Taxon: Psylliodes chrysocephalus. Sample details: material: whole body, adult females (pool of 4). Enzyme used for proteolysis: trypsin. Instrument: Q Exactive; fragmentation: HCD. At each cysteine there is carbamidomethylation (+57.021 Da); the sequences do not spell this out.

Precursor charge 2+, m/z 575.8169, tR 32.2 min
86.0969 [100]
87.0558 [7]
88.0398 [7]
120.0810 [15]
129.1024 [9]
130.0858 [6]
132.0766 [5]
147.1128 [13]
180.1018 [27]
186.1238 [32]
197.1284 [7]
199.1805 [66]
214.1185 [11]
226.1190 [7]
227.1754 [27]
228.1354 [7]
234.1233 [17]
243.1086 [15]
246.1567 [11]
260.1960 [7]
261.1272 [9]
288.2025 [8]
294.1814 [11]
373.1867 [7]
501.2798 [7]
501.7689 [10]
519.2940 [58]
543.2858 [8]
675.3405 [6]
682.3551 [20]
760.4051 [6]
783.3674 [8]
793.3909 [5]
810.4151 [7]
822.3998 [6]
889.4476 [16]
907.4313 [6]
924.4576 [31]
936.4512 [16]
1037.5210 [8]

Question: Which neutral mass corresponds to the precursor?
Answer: 1149.619 Da, calculated as (m/z − 1.00728) × 2.

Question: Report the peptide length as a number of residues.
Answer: 9 amino acid residues.

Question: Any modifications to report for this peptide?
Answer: No, none to report.

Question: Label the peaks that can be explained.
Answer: 147.1128 (y(1)+) | 294.1814 (y(2)+) | 519.2940 (y(4)+) | 682.3551 (y(5)+) | 810.4151 (y(6)+) | 924.4576 (y(7)+) | 227.1754 (b(2)+) | 129.1024 (y(1)-H2O+) | 130.0858 (y(1)-NH3+) | 501.2798 (y(4)-H2O+) | 793.3909 (y(6)-NH3+) | 907.4313 (y(7)-NH3+) | 199.1805 (a(2)+) | 226.1190 (PQ internal) | 228.1354 (LN internal) | 243.1086 (NQ internal) | 373.1867 (PQF internal) | 86.0969 (Imm-L/I) | 87.0558 (Imm-N) | 120.0810 (Imm-F)

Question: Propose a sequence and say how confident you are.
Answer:
1) ILNQYPQFK - 0.99

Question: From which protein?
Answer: Epoxide hydrolase (PSYICH_LOCUS5560, A0A9P0GB51), residues 114 to 122.